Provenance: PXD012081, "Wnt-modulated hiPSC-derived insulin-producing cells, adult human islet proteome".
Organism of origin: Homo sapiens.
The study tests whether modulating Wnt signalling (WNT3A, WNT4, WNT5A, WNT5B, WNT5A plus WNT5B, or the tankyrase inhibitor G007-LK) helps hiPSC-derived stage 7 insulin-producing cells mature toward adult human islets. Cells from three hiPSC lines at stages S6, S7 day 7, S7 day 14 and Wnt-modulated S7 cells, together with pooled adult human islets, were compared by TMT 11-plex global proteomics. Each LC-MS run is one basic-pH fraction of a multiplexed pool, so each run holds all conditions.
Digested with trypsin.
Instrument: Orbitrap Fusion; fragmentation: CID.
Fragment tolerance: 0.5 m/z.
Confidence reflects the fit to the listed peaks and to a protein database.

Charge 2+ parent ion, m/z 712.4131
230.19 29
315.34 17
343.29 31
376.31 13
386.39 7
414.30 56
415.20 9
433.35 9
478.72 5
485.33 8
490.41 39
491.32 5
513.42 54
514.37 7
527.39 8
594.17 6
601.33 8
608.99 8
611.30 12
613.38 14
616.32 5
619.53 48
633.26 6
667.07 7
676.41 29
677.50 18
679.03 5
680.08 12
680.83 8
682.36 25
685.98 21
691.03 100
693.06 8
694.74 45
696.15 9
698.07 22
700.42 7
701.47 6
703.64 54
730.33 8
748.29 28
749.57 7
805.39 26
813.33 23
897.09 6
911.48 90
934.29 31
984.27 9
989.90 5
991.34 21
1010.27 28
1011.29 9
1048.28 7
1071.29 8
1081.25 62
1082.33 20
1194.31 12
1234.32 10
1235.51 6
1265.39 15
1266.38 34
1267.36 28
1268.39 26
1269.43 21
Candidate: (tmt)-IAVYEEGGK(tmt)
How sure: 0.99
Mods: a TMT 6/10/11-plex tag on the N-terminus and a TMT 6/10/11-plex tag on K9
Theoretical neutral mass: 1422.8124 Da
Explained intensity: 51%
Backbone bonds with an ion: 8 of 8
Order not fixed by the main ion series: none
Peaks accounted for: 315.34 a1; 343.29 b1; 376.31 y1; 386.39 a2; 414.30 b2; 415.20 b2 13C; 433.35 y2; 485.33 a3; 490.41 y3; 491.32 y3 13C; 513.42 b3; 514.37 b3 13C; 601.33 y4-H2O; 619.53 y4; 676.41 b4; 703.64 p-H2O 2+; 730.33 y5-H2O; 748.29 y5; 805.39 b5; 911.48 y6; 934.29 b6; 991.34 b7; 1081.25 y8; 1082.33 y8 13C